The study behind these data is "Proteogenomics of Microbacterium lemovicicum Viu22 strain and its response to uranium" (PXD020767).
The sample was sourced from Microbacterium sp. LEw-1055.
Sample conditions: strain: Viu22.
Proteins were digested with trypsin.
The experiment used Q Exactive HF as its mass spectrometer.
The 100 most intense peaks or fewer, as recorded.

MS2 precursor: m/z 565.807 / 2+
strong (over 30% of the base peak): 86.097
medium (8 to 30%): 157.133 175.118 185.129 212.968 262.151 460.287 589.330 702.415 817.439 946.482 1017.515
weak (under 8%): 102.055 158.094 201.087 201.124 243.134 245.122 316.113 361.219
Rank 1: IAEDLEVVSR, 99%
PTMs: none | Molecular formula: C48H83N13O18 | Bonds covered: 9 of 9 | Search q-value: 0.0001 | Neutral mass: 1129.599 Da | Order taken from the database: none
Ion assignments:
- 86.10: imm L/I
- 102.06: imm E
- 157.13: a(2)
- 158.09: y(1)-NH3
- 175.12: y(1)
- 185.13: b(2)
- 201.09: internal-AE
- 243.13: internal-LE
- 245.12: y(2)-NH3
- 262.15: y(2)
- 316.11: internal-AED
- 361.22: y(3)
- 460.29: y(4)
- 589.33: y(5)
- 702.42: y(6)
- 817.44: y(7)
- 946.48: y(8)
- 1017.52: y(9)